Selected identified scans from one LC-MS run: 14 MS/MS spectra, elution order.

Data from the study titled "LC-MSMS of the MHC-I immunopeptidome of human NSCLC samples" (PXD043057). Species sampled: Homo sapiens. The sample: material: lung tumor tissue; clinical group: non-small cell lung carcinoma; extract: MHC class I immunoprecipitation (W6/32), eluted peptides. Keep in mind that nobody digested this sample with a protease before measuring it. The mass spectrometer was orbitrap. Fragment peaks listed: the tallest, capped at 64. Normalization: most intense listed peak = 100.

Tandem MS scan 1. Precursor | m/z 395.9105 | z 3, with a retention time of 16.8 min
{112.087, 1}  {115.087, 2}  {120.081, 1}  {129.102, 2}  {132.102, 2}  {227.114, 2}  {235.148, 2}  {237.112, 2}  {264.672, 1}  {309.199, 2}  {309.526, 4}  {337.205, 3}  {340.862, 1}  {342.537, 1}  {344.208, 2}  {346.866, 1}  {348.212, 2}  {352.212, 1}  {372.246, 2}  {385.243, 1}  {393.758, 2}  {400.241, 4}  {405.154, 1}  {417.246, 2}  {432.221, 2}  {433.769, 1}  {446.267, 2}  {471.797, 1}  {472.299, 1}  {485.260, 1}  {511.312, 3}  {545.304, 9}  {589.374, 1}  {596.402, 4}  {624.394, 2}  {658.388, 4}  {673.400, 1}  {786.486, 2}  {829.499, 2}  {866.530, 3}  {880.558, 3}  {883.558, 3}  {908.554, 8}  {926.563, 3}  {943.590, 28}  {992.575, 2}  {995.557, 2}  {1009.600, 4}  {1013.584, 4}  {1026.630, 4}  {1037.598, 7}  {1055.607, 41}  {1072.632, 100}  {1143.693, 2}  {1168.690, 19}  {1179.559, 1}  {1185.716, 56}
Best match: SRRKLQREL (confidence 0.90)
Order taken from the database: S1-R2, R7-E8
Interpreted peaks: 1185.716 precursor, 545.304 y4, 908.554 b7-NH3, 1037.598 b8-NH3, 658.388 y5, 400.241 b3, 511.312 b4-NH3, 786.486 y6, 372.246 a3, 132.102 y1, 227.114 b2-NH3, 624.394 b5-NH3, 417.246 y3, 112.087 R-NH3 immonium, 264.672 b4++, 385.243 b6++, 471.797 y7++

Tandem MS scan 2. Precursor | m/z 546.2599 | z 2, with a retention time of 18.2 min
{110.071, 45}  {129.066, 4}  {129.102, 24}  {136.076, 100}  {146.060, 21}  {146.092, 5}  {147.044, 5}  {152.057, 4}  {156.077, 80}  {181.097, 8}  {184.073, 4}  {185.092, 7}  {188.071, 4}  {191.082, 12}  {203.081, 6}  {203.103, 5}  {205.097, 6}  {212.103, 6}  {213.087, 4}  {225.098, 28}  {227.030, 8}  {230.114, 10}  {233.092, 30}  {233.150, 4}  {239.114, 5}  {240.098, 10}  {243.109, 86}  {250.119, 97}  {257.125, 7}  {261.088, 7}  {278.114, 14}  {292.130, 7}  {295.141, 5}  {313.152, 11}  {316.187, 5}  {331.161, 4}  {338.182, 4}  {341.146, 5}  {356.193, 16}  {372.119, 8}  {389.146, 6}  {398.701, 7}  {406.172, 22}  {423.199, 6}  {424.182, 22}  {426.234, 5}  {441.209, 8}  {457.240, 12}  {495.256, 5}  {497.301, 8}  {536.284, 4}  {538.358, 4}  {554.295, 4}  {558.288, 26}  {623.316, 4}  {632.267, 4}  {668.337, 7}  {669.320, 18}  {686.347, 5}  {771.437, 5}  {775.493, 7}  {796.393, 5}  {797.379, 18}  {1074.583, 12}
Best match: NYQQTTISH (confidence 0.99)
Order taken from the database: N1-Y2
Interpreted peaks: 136.076 Y immonium, 250.119 a2, 243.109 y2, 156.077 y1, 110.071 H immonium, 225.098 y2-H2O, 558.288 y5, 406.172 b3, 669.320 y6-NH3, 797.379 y7-NH3, 356.193 y3, 278.114 b2, 457.240 y4, 313.152 int. QTT-H2O, 230.114 int. QT, 185.092 int. TT-H2O, 668.337 y6-H2O, 398.701 y7-H2O++, 257.125 int. QQ, 261.088 b2-NH3, 292.130 int. YQ, 389.146 b3-NH3, 212.103 int. QT-H2O, 796.393 y7-H2O, 686.347 y6, 316.187 int. TTI, 203.103 int. TT, 331.161 int. QTT, 338.182 y3-H2O

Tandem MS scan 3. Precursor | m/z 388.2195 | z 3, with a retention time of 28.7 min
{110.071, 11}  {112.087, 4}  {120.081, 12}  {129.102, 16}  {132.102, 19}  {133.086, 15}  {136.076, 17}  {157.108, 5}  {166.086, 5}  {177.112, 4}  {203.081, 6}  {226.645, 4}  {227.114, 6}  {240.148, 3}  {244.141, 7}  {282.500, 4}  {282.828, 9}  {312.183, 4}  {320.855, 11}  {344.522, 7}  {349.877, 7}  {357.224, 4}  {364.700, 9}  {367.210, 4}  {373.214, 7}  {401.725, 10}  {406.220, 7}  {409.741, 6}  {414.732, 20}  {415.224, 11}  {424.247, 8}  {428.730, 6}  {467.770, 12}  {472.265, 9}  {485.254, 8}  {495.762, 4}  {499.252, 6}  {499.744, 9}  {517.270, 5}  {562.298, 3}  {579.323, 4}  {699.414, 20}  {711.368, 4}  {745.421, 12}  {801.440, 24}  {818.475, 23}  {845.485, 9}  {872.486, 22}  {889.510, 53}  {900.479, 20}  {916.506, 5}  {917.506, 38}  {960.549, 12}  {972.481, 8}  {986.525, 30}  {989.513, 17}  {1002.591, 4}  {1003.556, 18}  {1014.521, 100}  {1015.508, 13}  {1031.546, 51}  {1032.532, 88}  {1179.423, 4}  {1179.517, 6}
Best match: RRRFETANL (confidence 0.95)
Order taken from the database: R3-E5, T6-A7
Interpreted peaks: 1014.521 b8-NH3, 889.510 a7, 1031.546 b8, 917.506 b7, 414.732 b6-H2O++, 900.479 b7-NH3, 132.102 y1, 1003.556 a8, 989.513 y8-NH3, 745.421 b5, 120.081 F immonium, 415.224 b6-NH3++, 364.700 b5-NH3++, 373.214 b5++, 157.108 b2++, 112.087 R-NH3 immonium, 226.645 b3-NH3++

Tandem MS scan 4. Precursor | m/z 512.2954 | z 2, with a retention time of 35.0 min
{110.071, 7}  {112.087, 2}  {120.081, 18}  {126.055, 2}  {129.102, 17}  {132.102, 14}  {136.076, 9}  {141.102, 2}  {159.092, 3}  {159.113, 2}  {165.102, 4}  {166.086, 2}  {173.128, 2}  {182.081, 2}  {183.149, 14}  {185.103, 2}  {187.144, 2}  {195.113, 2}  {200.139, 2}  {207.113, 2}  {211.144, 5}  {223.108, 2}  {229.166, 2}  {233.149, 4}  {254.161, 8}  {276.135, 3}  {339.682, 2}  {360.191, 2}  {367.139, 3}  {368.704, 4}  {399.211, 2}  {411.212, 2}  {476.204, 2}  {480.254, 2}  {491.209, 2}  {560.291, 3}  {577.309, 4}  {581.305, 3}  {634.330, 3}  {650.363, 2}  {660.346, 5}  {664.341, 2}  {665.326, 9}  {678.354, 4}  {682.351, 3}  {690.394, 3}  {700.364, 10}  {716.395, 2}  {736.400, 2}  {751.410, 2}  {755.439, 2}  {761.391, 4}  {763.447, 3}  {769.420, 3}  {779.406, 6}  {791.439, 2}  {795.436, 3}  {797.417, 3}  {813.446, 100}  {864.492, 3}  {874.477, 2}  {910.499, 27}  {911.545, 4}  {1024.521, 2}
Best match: LPPRPETTI (confidence 0.99)
Order taken from the database: P5-E6
Interpreted peaks: 813.446 y7, 910.499 y8, 183.149 a2, 132.102 y1, 254.161 int. PR, 211.144 b2, 577.309 int. PPRPE, 233.149 y2, 678.354 int. PPRPET, 682.351 int. PRPETT, 763.447 a7, 560.291 y5, 581.305 int. PRPET, 690.394 b6, 795.436 y7-H2O, 716.395 y6, 791.439 b7, 480.254 int. PRPE, 874.477 b8-H2O, 195.113 int. PP, 112.087 R-NH3 immonium

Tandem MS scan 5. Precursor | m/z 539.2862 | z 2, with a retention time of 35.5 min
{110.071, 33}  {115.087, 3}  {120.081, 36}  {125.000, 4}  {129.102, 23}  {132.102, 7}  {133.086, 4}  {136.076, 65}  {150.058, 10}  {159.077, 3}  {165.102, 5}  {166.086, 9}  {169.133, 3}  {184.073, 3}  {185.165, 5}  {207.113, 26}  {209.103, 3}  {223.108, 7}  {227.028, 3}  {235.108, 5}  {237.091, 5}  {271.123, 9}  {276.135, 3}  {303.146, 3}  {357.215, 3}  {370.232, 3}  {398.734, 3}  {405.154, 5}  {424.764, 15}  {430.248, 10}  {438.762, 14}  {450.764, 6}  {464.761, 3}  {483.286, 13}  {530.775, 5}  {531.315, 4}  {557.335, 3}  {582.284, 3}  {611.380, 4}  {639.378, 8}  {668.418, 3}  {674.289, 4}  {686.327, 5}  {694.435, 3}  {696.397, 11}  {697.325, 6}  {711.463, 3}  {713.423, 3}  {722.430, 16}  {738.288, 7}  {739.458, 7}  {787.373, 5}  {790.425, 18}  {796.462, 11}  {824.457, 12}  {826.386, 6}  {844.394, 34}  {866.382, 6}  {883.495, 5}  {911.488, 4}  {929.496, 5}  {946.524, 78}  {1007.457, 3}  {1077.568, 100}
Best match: MRIRVGQSM (confidence 0.99)
Order taken from the database: I3-R4, V5-G6
Interpreted peaks: 1077.568 precursor, 946.524 y8, 790.425 y7, 824.457 b7-NH3, 696.397 b6-NH3, 150.058 y1, 271.123 b2-NH3, 639.378 b5-NH3, 237.091 y2, 929.496 y8-NH3, 530.775 precursor-NH3++, 911.488 b8-NH3, 713.423 b6, 464.761 b8++, 357.215 b6++, 557.335 b4

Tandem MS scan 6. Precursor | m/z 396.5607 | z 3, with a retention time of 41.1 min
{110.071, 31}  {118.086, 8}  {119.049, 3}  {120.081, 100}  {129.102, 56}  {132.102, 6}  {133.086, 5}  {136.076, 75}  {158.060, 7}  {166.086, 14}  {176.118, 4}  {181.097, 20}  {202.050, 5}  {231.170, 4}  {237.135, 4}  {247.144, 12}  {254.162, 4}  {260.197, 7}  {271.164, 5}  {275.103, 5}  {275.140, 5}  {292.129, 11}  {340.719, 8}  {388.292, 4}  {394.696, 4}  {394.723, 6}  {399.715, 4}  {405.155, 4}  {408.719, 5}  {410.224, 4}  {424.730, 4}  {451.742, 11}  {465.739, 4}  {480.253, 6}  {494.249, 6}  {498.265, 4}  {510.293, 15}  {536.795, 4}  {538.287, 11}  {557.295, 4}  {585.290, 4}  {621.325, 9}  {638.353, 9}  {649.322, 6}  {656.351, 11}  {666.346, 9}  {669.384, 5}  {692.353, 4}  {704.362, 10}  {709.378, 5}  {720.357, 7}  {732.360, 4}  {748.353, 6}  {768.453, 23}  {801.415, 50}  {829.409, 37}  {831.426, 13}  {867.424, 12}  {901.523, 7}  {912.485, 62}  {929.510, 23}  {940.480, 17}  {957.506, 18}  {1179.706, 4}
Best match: KYQPRFHIV (confidence 0.90)
Order taken from the database: K1-Q3, P4-H7
Interpreted peaks: 120.081 F immonium, 136.076 Y immonium, 110.071 H immonium, 768.453 y6, 929.510 a7, 957.506 b7, 940.480 b7-NH3, 656.351 b5-NH3, 538.287 int. PRFH, 118.086 y1, 275.140 b2-NH3, 231.170 y2

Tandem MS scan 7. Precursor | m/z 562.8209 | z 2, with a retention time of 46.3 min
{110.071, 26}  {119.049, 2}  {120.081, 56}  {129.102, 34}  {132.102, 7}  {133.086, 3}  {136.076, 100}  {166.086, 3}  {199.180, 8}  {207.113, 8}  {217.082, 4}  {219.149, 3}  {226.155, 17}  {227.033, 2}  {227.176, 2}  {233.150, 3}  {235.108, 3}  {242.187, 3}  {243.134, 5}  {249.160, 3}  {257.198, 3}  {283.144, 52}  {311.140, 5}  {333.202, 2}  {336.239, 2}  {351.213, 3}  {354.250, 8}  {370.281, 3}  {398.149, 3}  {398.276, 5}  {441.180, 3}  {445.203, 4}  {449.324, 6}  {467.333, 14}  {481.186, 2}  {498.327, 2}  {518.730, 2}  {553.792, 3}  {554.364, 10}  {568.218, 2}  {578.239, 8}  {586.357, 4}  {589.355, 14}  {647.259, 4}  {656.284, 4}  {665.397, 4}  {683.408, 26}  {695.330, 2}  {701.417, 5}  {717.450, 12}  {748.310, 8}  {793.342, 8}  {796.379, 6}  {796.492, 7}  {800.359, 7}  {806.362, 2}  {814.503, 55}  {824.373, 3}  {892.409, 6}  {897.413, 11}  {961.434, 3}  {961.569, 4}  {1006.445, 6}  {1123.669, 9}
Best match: YFPKKISEL (confidence 0.99)
Order taken from the database: K5-E8
Interpreted peaks: 136.076 Y immonium, 120.081 F immonium, 814.503 y7, 283.144 a2, 683.408 int. PKKISE, 226.155 int. PK, 589.355 y5, 467.333 int. PKKI, 717.450 y6, 554.364 int. PKKIS, 354.250 int. PKK, 132.102 y1, 796.492 y7-H2O, 243.134 y2-H2O, 311.140 b2, 217.082 int. SE, 961.569 y8, 257.198 int. KK, 242.187 int. KI, 370.281 int. KKI

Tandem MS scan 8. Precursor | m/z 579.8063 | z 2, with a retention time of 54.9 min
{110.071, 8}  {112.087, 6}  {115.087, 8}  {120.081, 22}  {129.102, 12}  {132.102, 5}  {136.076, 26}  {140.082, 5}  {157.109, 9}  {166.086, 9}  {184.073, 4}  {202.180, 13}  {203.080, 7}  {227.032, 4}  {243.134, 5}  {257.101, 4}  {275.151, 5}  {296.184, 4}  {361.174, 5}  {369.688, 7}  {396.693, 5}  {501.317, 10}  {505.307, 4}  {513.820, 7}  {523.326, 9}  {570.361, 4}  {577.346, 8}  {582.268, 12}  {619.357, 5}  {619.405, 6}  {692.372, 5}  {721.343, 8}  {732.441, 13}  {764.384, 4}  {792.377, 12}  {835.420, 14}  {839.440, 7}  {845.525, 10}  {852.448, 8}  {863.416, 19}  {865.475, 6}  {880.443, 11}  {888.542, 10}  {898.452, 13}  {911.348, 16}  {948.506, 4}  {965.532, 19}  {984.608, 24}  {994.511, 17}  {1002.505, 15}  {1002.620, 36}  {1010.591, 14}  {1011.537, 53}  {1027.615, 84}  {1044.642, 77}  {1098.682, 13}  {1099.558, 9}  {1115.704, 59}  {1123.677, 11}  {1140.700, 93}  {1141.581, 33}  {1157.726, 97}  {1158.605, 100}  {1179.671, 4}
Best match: RYFDRAALF (confidence 0.90)
Order taken from the database: none
Interpreted peaks: 1158.605 precursor, 136.076 Y immonium, 120.081 F immonium, 863.416 b7-NH3, 1002.505 y8, 582.268 b4, 792.377 b6-NH3, 880.443 b7, 166.086 y1, 721.343 b5-NH3, 577.346 y5, 852.448 a7, 839.440 y7, 369.688 b5++, 112.087 R-NH3 immonium, 361.174 b5-NH3++, 396.693 b6-NH3++, 692.372 y6

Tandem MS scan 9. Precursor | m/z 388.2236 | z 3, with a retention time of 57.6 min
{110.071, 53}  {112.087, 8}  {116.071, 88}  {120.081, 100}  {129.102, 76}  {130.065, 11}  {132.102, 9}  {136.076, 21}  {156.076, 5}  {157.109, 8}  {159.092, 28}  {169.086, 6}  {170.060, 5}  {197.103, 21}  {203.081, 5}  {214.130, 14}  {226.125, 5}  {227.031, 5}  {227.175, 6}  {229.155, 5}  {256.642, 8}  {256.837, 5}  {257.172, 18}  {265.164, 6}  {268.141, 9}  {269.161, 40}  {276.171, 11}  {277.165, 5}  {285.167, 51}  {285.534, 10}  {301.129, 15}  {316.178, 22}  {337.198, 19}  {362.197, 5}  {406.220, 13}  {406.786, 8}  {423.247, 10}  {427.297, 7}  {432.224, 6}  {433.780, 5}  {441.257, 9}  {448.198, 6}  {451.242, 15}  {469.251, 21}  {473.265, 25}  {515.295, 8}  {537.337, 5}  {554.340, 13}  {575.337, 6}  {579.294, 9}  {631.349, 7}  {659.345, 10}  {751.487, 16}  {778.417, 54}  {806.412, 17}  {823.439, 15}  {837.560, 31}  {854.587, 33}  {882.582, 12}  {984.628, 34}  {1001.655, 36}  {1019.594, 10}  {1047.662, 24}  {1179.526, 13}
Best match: GRMKWFKLP (confidence 0.99)
Order taken from the database: G1-R2, M3-K4
Interpreted peaks: 120.081 F immonium, 116.071 y1, 778.417 a6, 159.092 W immonium, 473.265 b4, 197.103 b2-NH3, 806.412 b6, 214.130 b2, 659.345 b5, 112.087 R-NH3 immonium, 515.295 b8-H2O++, 631.349 a5, 575.337 int. WFKL, 229.155 y2

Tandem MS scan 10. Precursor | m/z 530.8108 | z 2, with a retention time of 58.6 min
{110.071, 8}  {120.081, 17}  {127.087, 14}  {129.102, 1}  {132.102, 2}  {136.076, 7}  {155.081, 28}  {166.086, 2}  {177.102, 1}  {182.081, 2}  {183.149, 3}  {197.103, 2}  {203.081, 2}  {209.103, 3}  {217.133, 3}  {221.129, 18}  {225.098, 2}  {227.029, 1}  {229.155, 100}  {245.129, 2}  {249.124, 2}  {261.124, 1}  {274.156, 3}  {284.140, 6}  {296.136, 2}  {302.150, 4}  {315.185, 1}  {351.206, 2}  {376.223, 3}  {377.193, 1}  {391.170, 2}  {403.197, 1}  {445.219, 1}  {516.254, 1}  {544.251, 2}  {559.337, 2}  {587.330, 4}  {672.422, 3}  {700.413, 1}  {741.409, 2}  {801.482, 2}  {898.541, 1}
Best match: GRYPLIQTL (confidence 0.90)
Order taken from the database: G1-Y3, P4-L5, Q7-T8
Interpreted peaks: 136.076 Y immonium, 587.330 b5, 672.422 a6, 559.337 a5, 132.102 y1, 197.103 b2-NH3, 700.413 b6, 377.193 b3

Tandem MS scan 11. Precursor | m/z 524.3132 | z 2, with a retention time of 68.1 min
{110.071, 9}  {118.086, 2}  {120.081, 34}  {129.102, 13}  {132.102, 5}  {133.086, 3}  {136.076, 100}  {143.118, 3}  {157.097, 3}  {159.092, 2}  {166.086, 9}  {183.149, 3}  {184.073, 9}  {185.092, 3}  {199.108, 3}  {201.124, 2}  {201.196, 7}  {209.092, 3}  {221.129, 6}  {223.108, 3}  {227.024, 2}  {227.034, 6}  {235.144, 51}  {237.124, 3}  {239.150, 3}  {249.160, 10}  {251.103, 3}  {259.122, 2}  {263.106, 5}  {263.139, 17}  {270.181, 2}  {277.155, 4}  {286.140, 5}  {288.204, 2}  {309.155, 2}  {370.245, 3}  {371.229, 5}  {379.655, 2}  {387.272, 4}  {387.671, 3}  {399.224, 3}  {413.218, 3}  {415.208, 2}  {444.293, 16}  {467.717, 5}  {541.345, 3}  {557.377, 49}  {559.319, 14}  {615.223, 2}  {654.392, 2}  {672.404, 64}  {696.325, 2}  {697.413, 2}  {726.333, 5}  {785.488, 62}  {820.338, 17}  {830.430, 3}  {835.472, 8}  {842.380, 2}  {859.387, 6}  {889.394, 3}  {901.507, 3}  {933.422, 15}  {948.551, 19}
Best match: VYLDGIVRI (confidence 0.99)
Order taken from the database: G5-I6
Interpreted peaks: 136.076 Y immonium, 672.404 y6, 785.488 y7, 235.144 a2, 557.377 y5, 948.551 y8, 263.139 b2, 249.160 int. YL-CO, 286.140 int. LDG, 132.102 y1, 387.272 y3, 277.155 int. YL, 370.245 y3-NH3, 399.224 int. LDGI, 654.392 y6-H2O, 288.204 y2, 270.181 int. GIV

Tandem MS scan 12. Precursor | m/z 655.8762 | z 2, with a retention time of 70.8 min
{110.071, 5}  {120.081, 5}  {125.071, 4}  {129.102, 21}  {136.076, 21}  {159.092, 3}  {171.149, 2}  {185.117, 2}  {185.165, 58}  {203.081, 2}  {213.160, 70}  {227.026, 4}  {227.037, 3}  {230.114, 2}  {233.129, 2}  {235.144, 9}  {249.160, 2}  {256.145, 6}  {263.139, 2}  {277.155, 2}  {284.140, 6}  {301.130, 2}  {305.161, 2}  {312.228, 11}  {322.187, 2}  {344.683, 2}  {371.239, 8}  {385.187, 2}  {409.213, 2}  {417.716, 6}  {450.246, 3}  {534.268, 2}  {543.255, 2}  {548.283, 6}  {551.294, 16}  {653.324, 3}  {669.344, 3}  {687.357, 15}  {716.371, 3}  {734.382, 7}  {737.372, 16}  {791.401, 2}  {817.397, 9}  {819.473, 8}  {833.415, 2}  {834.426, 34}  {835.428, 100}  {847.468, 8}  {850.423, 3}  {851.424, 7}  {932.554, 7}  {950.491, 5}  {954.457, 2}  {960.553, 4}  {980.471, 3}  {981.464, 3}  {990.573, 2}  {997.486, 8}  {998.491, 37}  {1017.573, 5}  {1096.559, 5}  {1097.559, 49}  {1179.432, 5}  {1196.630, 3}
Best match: RYLDVSILGKF (confidence 0.90)
Order taken from the database: R1-D4, V5-S6, K10-F11
Interpreted peaks: 136.076 Y immonium, 819.473 a7, 847.468 b7, 932.554 a8, 734.382 b6, 548.283 b4, 120.081 F immonium, 1017.573 b9, 960.553 b8, 716.371 b6-H2O, 277.155 y2-NH3

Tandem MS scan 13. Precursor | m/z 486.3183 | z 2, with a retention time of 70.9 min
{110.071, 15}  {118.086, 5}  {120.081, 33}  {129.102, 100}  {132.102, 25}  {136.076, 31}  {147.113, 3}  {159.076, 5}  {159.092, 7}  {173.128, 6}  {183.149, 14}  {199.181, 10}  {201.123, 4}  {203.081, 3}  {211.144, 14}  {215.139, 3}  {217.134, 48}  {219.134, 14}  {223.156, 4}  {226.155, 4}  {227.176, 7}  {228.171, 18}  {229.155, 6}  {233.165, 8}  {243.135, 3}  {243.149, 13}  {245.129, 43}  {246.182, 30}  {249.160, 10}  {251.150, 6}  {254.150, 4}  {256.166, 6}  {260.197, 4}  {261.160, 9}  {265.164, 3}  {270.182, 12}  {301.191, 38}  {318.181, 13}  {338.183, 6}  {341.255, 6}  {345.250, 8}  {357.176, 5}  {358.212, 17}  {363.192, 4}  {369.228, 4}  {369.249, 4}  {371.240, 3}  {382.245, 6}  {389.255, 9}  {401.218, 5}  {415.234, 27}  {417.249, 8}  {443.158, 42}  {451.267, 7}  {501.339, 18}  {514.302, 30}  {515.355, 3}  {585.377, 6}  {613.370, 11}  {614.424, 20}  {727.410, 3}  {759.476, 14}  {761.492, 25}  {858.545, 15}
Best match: IPFIGVVKV (confidence 0.99)
Order taken from the database: G5-V6
Interpreted peaks: 120.081 F immonium, 246.182 y2, 514.302 int. PFIGV, 415.234 int. PFIG, 761.492 y7, 614.424 y6, 228.171 y2-H2O, 501.339 y5, 358.212 b3, 858.545 y8, 183.149 a2, 211.144 b2, 318.181 int. FIG, 270.182 int. IGV, 613.370 int. PFIGVV, 417.249 int. FIGV, 345.250 y3, 256.166 int. GVV, 229.155 y2-NH3, 118.086 y1, 369.249 int. IGVV

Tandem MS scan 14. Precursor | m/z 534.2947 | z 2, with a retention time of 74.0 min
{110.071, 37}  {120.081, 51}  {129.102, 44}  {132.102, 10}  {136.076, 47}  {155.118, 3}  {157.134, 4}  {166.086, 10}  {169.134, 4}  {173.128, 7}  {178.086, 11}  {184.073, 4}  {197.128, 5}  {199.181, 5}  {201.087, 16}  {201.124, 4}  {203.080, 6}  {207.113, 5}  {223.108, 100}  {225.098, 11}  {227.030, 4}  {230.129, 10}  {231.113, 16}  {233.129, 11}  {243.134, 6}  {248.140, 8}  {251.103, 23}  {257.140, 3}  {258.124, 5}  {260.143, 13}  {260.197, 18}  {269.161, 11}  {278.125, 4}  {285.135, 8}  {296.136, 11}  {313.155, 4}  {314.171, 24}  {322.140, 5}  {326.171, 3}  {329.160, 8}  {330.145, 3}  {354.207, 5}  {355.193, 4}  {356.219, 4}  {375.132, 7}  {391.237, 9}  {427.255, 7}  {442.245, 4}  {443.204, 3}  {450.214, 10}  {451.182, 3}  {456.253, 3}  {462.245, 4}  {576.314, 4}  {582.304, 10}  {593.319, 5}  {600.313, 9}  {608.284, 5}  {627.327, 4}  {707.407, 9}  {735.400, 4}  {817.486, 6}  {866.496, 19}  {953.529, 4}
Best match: SYAELIMKL (confidence 0.99)
Order taken from the database: S1-Y2
Interpreted peaks: 223.108 a2, 136.076 Y immonium, 314.171 int. AEL, 251.103 b2, 260.197 y2, 132.102 y1, 391.237 y3, 427.255 int. AELI, 817.486 y7, 322.140 b3, 356.219 int. ELI, 451.182 b4